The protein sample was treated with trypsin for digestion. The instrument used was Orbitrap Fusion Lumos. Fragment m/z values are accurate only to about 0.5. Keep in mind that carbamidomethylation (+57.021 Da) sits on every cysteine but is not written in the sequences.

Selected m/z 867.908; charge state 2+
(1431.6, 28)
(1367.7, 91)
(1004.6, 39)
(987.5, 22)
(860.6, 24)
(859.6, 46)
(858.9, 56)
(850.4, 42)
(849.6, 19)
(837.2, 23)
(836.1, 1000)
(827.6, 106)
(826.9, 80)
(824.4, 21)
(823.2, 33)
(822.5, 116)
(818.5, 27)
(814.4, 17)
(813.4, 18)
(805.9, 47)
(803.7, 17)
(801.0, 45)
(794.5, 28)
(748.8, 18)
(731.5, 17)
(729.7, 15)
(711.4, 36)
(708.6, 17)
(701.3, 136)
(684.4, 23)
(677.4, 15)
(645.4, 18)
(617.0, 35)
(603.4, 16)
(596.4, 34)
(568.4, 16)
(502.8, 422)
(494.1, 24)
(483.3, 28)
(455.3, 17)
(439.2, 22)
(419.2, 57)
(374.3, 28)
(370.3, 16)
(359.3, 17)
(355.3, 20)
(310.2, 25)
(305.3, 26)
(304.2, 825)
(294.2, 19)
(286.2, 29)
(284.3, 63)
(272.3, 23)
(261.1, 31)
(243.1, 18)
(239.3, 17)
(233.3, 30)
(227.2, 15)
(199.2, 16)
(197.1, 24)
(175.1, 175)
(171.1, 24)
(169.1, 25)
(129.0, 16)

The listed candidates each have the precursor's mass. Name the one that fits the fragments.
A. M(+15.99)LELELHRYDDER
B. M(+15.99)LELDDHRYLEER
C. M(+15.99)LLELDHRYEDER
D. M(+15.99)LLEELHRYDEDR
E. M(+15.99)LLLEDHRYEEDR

Choice C (M(+15.99)LLELDHRYEDER). Matched fragment ions of the b and y series: 8 for A, 7 for B, 12 for C, 7 for D and 9 for E.

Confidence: high, 99%
Assigned peaks: 175.1 y1 +R, 304.2 y2 +E, 419.2 y3 +D, 711.4 y5 +YE, 1004.6 y7 +HR, 502.8 y7++, 617.0 y9++ +LD, 794.5 y12++ +LLE, 261.1 b2 +M(+15.99)L, 374.3 b3 +L, 1431.6 b11, 286.2 y2-H2O, 987.5 y7-NH3, 243.1 b2-H2O, 233.3 a2, 858.9 precursor-H2O++